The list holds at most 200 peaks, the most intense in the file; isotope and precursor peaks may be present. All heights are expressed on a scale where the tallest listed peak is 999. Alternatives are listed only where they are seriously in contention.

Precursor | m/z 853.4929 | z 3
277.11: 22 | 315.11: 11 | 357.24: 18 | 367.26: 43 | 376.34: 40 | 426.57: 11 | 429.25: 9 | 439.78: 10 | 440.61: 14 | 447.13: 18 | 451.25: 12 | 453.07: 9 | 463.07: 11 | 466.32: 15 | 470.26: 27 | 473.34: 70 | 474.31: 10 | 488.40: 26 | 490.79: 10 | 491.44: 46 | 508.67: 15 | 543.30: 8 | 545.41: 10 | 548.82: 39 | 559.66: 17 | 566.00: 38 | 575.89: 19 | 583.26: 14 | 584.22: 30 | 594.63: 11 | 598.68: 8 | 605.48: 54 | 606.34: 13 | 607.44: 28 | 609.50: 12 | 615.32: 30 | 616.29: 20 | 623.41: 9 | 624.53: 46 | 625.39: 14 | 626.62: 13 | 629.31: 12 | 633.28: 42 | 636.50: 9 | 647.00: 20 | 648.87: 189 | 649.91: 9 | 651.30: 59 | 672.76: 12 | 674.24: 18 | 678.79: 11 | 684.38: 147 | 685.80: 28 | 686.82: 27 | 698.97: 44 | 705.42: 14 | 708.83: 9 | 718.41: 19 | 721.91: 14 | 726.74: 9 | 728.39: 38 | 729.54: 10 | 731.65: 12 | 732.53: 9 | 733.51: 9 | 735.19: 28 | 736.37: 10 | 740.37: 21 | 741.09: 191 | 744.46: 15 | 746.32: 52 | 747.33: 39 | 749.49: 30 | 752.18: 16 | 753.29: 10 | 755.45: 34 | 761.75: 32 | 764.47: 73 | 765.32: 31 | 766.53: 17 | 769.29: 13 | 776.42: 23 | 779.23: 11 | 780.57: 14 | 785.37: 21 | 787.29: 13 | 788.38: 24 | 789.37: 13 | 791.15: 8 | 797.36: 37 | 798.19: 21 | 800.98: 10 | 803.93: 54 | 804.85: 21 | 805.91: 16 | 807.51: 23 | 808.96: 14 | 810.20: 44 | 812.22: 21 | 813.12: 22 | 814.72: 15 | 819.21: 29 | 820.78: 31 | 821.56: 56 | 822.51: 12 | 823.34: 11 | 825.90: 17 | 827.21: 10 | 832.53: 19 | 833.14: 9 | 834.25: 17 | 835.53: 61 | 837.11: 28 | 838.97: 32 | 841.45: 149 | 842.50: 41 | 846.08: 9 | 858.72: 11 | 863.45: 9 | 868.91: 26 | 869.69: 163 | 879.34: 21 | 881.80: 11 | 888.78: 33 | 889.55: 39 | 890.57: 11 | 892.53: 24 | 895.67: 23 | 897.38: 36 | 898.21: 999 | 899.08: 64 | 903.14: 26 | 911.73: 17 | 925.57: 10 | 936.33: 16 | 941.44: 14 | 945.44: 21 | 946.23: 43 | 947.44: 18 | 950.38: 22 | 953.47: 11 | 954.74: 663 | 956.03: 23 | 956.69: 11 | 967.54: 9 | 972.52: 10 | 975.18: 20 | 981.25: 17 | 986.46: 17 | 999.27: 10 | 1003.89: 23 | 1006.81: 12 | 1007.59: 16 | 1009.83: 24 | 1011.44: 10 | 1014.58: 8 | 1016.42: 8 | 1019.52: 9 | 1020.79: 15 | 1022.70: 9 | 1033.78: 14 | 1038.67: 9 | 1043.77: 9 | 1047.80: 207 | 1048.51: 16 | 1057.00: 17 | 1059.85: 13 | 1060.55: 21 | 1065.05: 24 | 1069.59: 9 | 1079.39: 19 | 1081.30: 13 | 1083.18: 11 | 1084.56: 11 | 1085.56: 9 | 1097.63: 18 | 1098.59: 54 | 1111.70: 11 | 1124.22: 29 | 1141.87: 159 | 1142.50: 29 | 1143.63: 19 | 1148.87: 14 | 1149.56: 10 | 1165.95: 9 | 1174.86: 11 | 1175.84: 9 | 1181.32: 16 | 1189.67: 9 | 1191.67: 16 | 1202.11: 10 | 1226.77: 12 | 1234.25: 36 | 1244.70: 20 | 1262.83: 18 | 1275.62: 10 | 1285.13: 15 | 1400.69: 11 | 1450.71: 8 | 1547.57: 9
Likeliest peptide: LYSTWIGGSILASLDTFK(+229.16)K(+229.16)
Chance of being right: 99%
Mods: a TMT 6/10/11-plex tag on K18 and a TMT 6/10/11-plex tag on K19; Mass error: +0.3 ppm; Explained intensity: 47%; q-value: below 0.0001; Neutral mass: 2557.457 Da; Order not fixed by the main ion series: L1-Y2, S3-T4, S9-I10, S13-K18
Peaks accounted for: 277.11 [b2]; 376.34 [y1]; 648.87 [y7(2+)]; 651.30 [b5]; 684.38 [y8(2+)]; 741.09 [y9(2+)]; 764.47 [b6]; 765.32 [b6 iso1]; 821.56 [b7]; 822.51 [b7 iso1]; 841.45 [y11(2+)]; 869.69 [y12(2+)]; 898.21 [y13(2+)]; 954.74 [y14(2+)]; 1047.80 [y15(2+)]; 1141.87 [y17(2+)]

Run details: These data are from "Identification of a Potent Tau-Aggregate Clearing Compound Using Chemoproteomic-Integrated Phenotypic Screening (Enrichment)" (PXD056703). The sample material stems from Homo sapiens. Sample conditions: strain: SH-SY5Y; material: cell lysate; extract: streptavidin enrichment of probe-labelled proteins. Digestion enzyme: trypsin. Note that the data were acquired on Orbitrap Fusion Lumos with CID fragmentation. MS2 resolution: low (0.5 m/z tolerance).